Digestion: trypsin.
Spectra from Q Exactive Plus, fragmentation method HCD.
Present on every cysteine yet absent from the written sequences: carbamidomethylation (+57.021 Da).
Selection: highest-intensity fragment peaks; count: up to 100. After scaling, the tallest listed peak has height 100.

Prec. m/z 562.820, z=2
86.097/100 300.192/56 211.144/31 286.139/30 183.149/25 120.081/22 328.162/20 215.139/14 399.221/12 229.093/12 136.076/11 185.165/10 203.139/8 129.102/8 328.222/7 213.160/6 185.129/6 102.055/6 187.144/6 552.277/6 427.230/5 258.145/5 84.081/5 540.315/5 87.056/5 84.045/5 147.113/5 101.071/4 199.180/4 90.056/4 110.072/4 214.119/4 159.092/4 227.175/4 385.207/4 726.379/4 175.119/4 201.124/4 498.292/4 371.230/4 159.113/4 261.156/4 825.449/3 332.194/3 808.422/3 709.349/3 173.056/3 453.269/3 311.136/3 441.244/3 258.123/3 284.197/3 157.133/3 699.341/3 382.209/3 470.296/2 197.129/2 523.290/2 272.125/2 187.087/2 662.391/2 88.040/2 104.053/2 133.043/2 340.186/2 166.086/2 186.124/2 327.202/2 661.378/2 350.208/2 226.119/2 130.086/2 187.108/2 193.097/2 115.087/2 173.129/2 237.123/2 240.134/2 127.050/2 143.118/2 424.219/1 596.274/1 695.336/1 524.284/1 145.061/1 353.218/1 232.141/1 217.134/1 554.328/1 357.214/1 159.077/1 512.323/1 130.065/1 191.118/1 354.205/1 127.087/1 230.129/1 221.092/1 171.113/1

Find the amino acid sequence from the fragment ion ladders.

The precursor m/z of 562.820 at charge 2+ translates to a neutral mass of 1123.625 Da.

y series, read from the C-terminus, starting from water plus a proton (19.018):
y1 90.056: +71.038 = A
y2 203.139: +113.083 = L/I
y3 300.192: +97.053 = P
The whole peptide (MH+) lies 824.44 above the last y ion, matching a gap, not read here

Stepping through the b ions from the N-terminus, beginning from a proton (1.007):
b2 173.056: +172.049 = a gap that could be D + G
b3 286.139: +113.083 = L/I
b4 399.221: +113.082 = L/I
b5 498.292: +99.071 = V
b7 726.379: +228.087 = a gap that could be M + P, or N + N
b8 825.449: +99.070 = V
Gap between the last b ion and the whole peptide (MH+, less water): 281.17 = a gap, not read here

From these steps alone: <gap 172.049>LLV<gap 228.087>VPLA. I and L are not distinguished.

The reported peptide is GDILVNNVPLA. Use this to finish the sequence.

GD accounts for the 172.049 gap (calc. 172.048).
NN accounts for the 228.087 gap (calc. 228.086).
The peptide's calculated mass is 1123.624 Da.

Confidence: near certain, 99%
Fragment ions: 90.056 [y1] | 203.139 [y2] | 300.192 [y3] | 173.056 [b2] | 286.139 [b3] | 399.221 [b4] | 498.292 [b5] | 726.379 [b7] | 825.449 [b8] | 185.129 [y2-H2O] | 709.349 [b7-NH3] | 808.422 [b8-NH3] | 145.061 [a2] | 258.145 [a3] | 371.230 [a4] | 470.296 [a5] | 327.202 [int LVN] | 328.162 [int VNN] | 427.230 [int VNNV] | 441.244 [int LVNN] | 86.097 [imm. L/I] | 87.056 [imm. N] | 88.040 [imm. D]